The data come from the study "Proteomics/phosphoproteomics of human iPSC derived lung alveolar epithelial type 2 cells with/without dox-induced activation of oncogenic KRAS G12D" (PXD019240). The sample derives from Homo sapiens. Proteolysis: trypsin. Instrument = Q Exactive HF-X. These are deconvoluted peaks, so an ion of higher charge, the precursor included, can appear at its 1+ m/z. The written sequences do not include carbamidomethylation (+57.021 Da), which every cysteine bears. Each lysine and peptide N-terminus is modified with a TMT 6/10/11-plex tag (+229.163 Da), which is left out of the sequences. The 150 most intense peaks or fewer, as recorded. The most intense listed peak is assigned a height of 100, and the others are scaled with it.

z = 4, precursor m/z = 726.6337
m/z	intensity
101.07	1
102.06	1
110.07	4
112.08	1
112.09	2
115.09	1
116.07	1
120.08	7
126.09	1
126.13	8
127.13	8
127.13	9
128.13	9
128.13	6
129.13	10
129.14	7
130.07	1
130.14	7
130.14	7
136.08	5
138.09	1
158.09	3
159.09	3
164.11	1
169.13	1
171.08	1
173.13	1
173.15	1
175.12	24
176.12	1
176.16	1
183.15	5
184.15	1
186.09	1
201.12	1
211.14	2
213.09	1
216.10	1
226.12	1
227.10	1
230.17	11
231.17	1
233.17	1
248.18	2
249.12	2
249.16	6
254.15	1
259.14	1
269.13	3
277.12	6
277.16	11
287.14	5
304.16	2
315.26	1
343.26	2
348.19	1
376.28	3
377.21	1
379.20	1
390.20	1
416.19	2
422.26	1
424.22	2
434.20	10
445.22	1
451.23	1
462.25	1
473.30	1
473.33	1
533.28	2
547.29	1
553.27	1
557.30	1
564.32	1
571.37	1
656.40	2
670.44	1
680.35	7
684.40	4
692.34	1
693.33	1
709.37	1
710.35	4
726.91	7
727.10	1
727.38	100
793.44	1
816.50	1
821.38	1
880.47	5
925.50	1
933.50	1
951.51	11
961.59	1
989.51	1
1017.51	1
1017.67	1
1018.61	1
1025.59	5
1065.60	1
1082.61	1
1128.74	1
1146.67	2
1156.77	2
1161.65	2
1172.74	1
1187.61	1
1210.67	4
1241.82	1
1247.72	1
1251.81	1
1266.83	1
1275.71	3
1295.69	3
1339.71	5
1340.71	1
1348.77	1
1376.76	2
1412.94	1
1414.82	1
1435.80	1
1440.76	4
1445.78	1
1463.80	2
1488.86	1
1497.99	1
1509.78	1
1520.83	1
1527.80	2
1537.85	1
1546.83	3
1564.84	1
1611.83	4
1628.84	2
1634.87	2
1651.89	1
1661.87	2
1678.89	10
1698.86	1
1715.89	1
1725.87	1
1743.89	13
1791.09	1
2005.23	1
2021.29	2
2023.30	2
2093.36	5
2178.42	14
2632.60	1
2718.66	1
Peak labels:
175.12: y1 +R
462.25: y3 +WT
533.28: y4 +A
680.35: y5 +F
793.44: y6 +I
880.47: y7 +S
951.51: y8 +A
1161.65: y10 +PI
377.21: b1 +M[Oxidation]
1025.59: b4 +YQK
1082.61: b5 +G
1210.67: b6 +Q
1339.71: b7 +E
1440.76: b8 +T
1527.80: b9 +S
1628.84: b10 +T
158.09: y1-17
259.14: y2-17
445.22: y3-17
933.50: y8-18
961.59: b4-64
1018.61: b5-64
1146.67: b6-64
1275.71: b7-64
1376.76: b8-64
1463.80: b9-64
1509.78: b9-18
1564.84: b10-64
1678.89: b11-64
1725.87: b11-17
348.19: internal-SIF
101.07: imm. Q
102.06: imm. E
112.09: imm. R-17
120.08: imm. F
136.08: imm. Y
159.09: imm. W
230.17: tag ion
126.13: tag reporter
127.13: tag reporter
127.13: tag reporter
128.13: tag reporter
128.13: tag reporter
129.13: tag reporter
129.14: tag reporter
130.14: tag reporter
130.14: tag reporter
176.12: y1 M+1
231.17: tag ion M+1
1340.71: b7 M+1
Proposed peptides:
- M[Oxidation]YQKGQETSTNPIASIFAWTR - 0.99
Modifications: oxidation on M1
Precursor error: +0.1 ppm
Share of listed intensity explained: 42%
Organism: Homo sapiens
Residues whose order the peaks leave open: Y2-K4, P12-I13, W19-T20